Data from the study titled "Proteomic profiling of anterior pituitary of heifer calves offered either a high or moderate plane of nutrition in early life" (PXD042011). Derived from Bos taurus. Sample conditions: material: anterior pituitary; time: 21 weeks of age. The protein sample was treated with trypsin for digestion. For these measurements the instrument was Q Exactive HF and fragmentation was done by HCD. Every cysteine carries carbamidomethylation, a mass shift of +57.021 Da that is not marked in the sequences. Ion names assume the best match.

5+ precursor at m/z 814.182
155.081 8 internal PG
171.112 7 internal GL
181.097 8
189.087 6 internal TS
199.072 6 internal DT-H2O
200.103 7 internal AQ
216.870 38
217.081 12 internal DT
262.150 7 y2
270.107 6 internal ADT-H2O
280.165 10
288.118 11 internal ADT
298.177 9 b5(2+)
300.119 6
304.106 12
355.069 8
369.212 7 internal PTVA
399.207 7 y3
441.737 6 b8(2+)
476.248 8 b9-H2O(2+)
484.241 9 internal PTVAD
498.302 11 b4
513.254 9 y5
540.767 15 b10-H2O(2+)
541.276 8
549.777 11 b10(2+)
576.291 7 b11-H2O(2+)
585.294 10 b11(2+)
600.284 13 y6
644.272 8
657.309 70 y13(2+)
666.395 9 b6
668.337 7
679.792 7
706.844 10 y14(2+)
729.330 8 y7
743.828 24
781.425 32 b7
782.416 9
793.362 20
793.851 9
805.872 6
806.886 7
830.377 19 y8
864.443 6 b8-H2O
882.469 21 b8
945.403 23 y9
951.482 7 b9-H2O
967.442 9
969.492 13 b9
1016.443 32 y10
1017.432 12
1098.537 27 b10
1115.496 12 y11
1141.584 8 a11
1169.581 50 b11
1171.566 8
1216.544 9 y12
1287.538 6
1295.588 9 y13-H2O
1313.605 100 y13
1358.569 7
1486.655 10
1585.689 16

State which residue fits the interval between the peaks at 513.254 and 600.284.
gap=87.030; residue=serine (S); residue mass=87.032

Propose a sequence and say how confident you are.
LLRDPADTSEAPGLSSREDSGEGDAQVPTVADTESGGHSR
Certainty: 99%

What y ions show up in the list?
y2, y3, y5, y6, y7, y8, y9, y10, y11, y12, y13 and y14.

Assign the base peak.
m/z 1313.605 corresponds to y13, i.e. the last 13 residues (PTVADTESGGHSR), charge 1+.